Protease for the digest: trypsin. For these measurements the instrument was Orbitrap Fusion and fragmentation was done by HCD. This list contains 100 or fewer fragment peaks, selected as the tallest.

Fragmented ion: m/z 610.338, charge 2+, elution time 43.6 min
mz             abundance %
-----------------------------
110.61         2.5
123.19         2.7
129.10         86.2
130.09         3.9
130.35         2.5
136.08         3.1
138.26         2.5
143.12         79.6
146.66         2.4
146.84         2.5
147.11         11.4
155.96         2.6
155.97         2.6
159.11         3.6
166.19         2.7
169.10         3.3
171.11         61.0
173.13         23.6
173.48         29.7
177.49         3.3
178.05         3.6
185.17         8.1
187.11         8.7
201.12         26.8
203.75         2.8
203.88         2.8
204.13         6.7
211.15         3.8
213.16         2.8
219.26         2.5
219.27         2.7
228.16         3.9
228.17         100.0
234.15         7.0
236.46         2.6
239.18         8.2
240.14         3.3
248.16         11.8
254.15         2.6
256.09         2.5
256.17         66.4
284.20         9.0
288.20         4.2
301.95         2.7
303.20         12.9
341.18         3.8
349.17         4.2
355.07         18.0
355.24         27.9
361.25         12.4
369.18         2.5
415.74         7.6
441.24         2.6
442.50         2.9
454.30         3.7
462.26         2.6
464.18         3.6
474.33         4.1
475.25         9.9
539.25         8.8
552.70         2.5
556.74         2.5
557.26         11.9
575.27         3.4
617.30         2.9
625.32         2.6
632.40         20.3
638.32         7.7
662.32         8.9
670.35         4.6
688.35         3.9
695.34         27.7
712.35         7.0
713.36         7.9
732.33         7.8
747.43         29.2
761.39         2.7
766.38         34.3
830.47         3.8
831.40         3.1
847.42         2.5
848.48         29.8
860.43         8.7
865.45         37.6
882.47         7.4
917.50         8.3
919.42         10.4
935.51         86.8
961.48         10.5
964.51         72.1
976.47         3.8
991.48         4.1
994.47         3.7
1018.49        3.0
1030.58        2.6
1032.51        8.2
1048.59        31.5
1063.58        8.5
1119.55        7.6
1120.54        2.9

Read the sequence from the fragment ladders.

A precursor at m/z 610.338 with charge 2+ means a neutral mass of 1218.661 Da.

y ladder (C-terminus first), start = water + proton (19.018):
y1 147.11: +128.09 = K
y2 204.13: +57.02 = G
y3 303.20: +99.07 = V
y5 475.25: +172.05 = a gap, perhaps D + G
y6 638.32: +163.07 = Y
y7 695.34: +57.02 = G
y8 766.38: +71.04 = A
y9 865.45: +99.07 = V
y10 964.51: +99.06 = V
y11 1063.58: +99.07 = V
End of the y ladder to MH+: 156.09 = V with the terminal +57.02

b-ion ladder, read starting at the N-terminus, from a single proton (1.007):
b2 256.17: +255.16 = a gap, perhaps R + V
b3 355.24: +99.07 = V
b4 454.30: +99.06 = V

From these steps alone: (cam)-VVVVAGY<gap 172.05>VGK.

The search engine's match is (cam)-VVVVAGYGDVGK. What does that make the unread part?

- GD: calculated 172.048, observed 172.05
Its calculated mass is 1218.661 Da, and the precursor gives 1218.661.

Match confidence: fairly high, 85%
Assigned peaks: y1 at 147.11, y2 at 204.13, y3 at 303.20, y5 at 475.25, y6 at 638.32, y7 at 695.34, y8 at 766.38, y9 at 865.45, y10 at 964.51, y11 at 1063.58, b2 at 256.17, b3 at 355.24, b4 at 454.30, y1-NH3 at 130.09, y2-NH3 at 187.11, a1 at 129.10, a2 at 228.17, int(VA-CO) at 143.12, int(VA) at 171.11, Imm-Y at 136.08